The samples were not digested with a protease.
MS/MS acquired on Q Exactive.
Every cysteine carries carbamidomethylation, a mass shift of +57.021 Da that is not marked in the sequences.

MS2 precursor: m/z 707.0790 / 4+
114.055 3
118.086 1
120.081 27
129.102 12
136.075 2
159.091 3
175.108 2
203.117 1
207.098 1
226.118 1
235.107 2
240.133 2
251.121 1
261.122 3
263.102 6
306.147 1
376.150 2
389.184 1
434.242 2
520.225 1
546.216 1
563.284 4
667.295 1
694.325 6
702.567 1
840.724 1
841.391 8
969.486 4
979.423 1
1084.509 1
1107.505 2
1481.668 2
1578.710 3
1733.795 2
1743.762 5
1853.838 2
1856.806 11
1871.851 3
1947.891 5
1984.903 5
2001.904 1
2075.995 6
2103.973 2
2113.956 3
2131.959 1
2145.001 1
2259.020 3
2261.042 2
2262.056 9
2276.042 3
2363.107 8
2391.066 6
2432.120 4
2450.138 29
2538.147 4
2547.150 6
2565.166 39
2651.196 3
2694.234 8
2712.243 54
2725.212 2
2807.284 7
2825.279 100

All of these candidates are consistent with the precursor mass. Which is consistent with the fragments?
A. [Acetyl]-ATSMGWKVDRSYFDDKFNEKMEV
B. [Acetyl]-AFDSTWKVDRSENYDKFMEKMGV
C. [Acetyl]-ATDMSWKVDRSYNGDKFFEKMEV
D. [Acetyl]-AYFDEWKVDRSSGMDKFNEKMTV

B
b and y ions with a match: 3 for A, 26 for B, 3 for C and 4 for D.

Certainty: firm
Peak assignments: {"114.06": "b_1", "118.09": "y_1", "120.08": "imm F", "136.08": "imm Y", "159.09": "imm W", "175.11": "y_2", "235.11": "int. FD-28", "261.12": "b_2", "263.10": "int. FD", "306.15": "y_3", "376.15": "b_3", "389.18": "int. MEK", "434.24": "y_4", "520.23": "int. MEKM", "546.22": "b_5-18", "563.28": "y_5", "694.33": "y_6", "702.57": "p-18^4", "840.72": "b_20^3", "841.39": "y_7", "969.49": "y_8", "1084.51": "y_9", "1578.71": "b_13", "1733.80": "y_14", "1856.81": "b_15", "1947.89": "y_16", "1984.90": "b_16", "2076.00": "y_17", "2103.97": "a_17", "2113.96": "b_17-18", "2131.96": "b_17", "2262.06": "y_18", "2363.11": "y_19", "2432.12": "y_20-18", "2450.14": "y_20", "2547.15": "y_21-18", "2565.17": "y_21", "2651.20": "b_21", "2694.23": "y_22-18", "2712.24": "y_22", "2825.28": "p"}